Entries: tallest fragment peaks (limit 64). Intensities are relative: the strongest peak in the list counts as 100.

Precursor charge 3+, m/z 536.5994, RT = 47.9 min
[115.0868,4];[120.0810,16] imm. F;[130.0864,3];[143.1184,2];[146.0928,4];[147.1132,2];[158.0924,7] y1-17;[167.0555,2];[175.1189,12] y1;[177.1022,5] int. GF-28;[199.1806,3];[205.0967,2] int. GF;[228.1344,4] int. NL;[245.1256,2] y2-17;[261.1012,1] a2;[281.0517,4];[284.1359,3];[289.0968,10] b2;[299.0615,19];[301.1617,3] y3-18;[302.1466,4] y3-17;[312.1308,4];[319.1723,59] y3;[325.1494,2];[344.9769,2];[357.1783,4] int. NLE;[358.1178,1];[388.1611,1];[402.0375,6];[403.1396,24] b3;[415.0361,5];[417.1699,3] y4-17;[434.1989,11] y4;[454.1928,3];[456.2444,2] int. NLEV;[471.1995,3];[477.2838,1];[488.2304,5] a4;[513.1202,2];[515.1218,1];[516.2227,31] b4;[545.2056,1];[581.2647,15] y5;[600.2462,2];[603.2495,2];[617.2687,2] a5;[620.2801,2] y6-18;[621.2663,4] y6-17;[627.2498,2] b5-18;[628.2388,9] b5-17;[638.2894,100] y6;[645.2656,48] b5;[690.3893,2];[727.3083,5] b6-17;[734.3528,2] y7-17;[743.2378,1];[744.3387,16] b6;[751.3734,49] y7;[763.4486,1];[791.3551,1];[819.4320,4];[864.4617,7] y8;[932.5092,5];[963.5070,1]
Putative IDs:
- (cam)-AC(cam)NLEVILGFDGSR (very likely, 90%)
Formula: C68H110N20O23S | Error: -0.6 ppm | Share of listed intensity explained: 82% | Cleavages seen: 11 of 13 | Precursor neutral mass: 1606.776 Da | Order not shown by the fragments: A1-C2, G12-S13

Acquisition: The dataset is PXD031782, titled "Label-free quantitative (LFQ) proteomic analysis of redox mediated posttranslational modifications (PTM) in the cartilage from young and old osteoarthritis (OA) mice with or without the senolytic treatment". The sample was prepared from Mus musculus. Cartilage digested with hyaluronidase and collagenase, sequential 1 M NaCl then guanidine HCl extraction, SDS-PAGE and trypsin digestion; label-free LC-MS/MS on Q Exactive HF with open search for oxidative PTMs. The sample: strain: C57BL/6; material: knee joint cartilage; health: osteoarthritis (anterior cruciate ligament transection). Protein cleavage by trypsin. Data were collected on Q Exactive HF.